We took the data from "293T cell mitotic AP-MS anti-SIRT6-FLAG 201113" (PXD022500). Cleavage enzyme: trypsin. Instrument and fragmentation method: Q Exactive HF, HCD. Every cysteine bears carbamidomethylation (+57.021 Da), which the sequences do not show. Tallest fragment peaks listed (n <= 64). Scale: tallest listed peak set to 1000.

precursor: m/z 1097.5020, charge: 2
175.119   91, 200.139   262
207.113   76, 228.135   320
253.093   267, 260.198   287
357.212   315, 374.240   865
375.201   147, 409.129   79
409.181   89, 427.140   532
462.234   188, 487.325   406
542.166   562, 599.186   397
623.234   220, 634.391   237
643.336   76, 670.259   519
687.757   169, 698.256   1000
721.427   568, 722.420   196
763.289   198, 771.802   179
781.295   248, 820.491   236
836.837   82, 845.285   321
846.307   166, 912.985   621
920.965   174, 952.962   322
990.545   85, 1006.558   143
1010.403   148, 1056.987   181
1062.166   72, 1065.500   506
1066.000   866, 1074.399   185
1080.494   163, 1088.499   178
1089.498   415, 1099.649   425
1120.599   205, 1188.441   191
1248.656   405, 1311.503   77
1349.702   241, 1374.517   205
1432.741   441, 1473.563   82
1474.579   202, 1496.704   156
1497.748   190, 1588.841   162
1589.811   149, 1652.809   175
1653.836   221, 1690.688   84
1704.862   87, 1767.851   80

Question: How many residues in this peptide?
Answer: 20 residues.

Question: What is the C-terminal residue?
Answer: Lysine, i.e. K.

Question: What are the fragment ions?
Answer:
698.256  b6
1066.000  precursor-CH4SO++ iso1
374.240  y3
721.427  y6
542.166  b4
427.140  b3
670.259  a6
1065.500  precursor-CH4SO++
1432.741  y14-CH4SO
487.325  y4
1248.656  y12
599.186  b5
952.962  y18++
845.285  b7
228.135  IN internal
357.212  y3-NH3
260.198  y2
253.093  HD internal
200.139  IN-CO internal
781.295  b7-CH4SO
1349.702  y13
634.391  y5
820.491  y7
623.234  b12++
1120.599  y10
1374.517  b13
1188.441  b11
462.234  SFIN internal
1074.399  b10
771.802  b15-H2O++
1088.499  precursor-H2O++
920.965  y18-CH4SO++
687.757  b13++
1588.841  y16-CH4SO
1010.403  b10-CH4SO
375.201  FIN internal
1006.558  y9
409.181  HDGV internal
1473.563  b14
1767.851  y17
409.129  b3-H2O

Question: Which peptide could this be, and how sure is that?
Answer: CEHDGVM(+15.99)TGANGEVSFINIK
Estimated probability: 99%
Could also be: n/a

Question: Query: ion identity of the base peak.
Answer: m/z 698.256, ion b6, the first 6 residues (CEHDGV), charge 1+.

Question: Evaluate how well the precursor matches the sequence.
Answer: The computed m/z is 1097.4988; the error is therefore +2.9 ppm.

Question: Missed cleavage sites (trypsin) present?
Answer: None present.

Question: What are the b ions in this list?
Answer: b3, b4, b5, b6, b7, b10, b11, b12, b13 and b14.